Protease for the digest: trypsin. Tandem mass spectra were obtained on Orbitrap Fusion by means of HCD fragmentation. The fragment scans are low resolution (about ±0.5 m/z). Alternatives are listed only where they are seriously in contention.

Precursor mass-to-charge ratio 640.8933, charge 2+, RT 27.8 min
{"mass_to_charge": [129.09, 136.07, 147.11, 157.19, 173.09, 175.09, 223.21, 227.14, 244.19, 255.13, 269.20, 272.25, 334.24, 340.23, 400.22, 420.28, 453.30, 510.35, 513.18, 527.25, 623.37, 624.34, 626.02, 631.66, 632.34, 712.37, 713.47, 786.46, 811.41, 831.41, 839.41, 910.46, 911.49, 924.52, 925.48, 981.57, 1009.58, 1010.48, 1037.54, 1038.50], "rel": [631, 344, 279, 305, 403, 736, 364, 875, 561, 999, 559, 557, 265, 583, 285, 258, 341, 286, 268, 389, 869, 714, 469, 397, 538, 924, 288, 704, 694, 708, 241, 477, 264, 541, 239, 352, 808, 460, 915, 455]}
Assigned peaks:
ion	m/z
y(1)	175.09
b(2)	244.19
y(2)	272.25
b(8)²⁺	420.28
p-H2O²⁺	631.66
y(7)	712.37
y(7) isotope	713.47
y(8)	811.41
b(8)	839.41
b(9)	910.46
b(9) isotope	911.49
y(9)	924.52
y(9) isotope	925.48
b(10)	1009.58
b(10) isotope	1010.48
y(10)	1037.54
y(10) isotope	1038.50
Proposed peptide: SRLLVAAQAVPR
Assignment confidence: firm
Mods: none
Elemental formula: C56H101N19O15
Theoretical neutral mass: 1279.7725 Da
Precursor error: -0.3 ppm
Matched intensity: 43%
Cleavages seen: 8 of 11
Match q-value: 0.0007
Observed mass: 1279.772 Da
Residues the ladder does not order: S1-R2, A6-Q8